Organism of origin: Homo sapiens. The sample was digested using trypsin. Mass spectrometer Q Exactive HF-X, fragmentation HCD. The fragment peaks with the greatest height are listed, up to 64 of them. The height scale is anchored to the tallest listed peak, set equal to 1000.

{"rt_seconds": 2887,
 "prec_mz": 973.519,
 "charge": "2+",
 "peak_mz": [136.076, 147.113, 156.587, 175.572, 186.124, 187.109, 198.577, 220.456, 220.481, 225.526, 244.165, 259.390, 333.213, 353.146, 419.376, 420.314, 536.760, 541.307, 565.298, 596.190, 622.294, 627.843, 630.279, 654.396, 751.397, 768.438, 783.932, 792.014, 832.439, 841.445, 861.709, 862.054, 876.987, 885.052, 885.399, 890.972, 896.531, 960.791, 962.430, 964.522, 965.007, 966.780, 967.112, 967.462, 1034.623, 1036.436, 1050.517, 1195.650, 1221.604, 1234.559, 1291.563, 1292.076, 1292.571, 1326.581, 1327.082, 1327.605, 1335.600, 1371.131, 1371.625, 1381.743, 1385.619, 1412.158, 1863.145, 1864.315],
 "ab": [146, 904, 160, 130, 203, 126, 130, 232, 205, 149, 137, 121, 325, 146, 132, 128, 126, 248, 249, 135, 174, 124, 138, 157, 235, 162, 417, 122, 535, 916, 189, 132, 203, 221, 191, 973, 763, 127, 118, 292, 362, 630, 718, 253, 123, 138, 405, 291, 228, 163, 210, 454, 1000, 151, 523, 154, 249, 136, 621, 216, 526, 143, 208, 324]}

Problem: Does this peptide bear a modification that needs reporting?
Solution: Modifications to report: none.

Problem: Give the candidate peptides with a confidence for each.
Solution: GVRVELNKPSDSVGKDVF
Match probability: 99%

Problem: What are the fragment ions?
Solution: b5 541.307, y5 565.298, b6 654.396, y7 751.397, b7 768.438, b15++ 783.932, b16-H2O++ 832.439, b16++ 841.445, b17++ 890.972, b8 896.531, prec-H2O++ 964.522, prec-NH3++ 965.007, y10 1050.517, b11 1195.650, b13 1381.743

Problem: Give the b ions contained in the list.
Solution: b5, b6, b7, b8, b11, b13, b15, b16 and b17.

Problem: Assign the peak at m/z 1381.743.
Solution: The ion at m/z 1381.743 is b13, corresponding to the first 13 residues (GVRVELNKPSDSV), charge 1+.